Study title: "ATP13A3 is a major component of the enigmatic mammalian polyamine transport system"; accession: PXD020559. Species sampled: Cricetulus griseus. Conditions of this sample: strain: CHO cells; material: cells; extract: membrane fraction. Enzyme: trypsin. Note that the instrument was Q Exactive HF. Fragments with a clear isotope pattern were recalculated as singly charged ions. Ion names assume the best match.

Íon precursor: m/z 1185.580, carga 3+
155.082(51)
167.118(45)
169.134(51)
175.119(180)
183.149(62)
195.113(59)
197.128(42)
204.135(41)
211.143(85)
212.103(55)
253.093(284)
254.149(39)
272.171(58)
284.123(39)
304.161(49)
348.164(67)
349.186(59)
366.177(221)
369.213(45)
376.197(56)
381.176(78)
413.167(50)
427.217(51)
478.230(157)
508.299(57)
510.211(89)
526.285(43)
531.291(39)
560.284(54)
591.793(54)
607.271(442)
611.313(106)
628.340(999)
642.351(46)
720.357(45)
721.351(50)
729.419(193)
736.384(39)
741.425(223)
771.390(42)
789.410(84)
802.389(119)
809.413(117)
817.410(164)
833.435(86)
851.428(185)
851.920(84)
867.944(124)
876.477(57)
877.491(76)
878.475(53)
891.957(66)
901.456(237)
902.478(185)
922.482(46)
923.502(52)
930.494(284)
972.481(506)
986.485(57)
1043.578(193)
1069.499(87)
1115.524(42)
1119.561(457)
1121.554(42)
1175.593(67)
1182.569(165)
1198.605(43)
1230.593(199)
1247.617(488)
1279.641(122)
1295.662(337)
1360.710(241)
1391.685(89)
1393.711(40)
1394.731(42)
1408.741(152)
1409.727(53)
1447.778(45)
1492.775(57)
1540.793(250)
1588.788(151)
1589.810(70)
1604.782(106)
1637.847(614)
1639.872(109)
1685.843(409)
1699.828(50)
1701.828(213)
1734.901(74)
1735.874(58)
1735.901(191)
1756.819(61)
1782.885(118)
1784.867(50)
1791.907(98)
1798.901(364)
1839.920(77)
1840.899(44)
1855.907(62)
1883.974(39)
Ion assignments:
175.119	y1+
304.161	y2+
531.291	y4+
628.340	y5+
741.425	y6+
901.456	y7+
972.481	y8+
1119.561	y9+
1247.617	y10+
1360.710	y11+
1604.782	y13+
1701.828	y14+
851.428	y14++
1798.901	y15+
1855.907	y16+
253.093	b2+
366.177	b3+
560.284	b5+
1069.499	b10+
1182.569	b11+
591.793	b11++
1295.662	b12+
1408.741	b13+
1699.828	b15+
1756.819	b16+
611.313	y5-NH3+
478.230	y8-NH3++
1230.593	y10-NH3+
1540.793	y13-CH4SO+
1637.847	y14-CH4SO+
1734.901	y15-CH4SO+
1121.554	y19-H2O++
348.164	b3-H2O+
155.082	int. PG
167.118	int. PP-CO
183.149	int. LP-CO
195.113	int. PP
211.143	int. LP
212.103	int. PN
284.123	int. PGE
349.186	int. PPPG
381.176	int. PPGE
413.167	int. PGEE
607.271	int. PPPGEE
Interpretation: DHLPPPGEEPLILMC(+57.02)GPPPM(+15.99)IQFAC(+57.02)LPNLER (high); DHLPPPGEEPLILM(+15.99)C(+57.02)GPPPMIQFAC(+57.02)LPNLER (very low)
The site of the modification is ambiguous.
Formula: C158H248N40O45S4; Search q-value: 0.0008; Precursor neutral mass: 3553.718 Da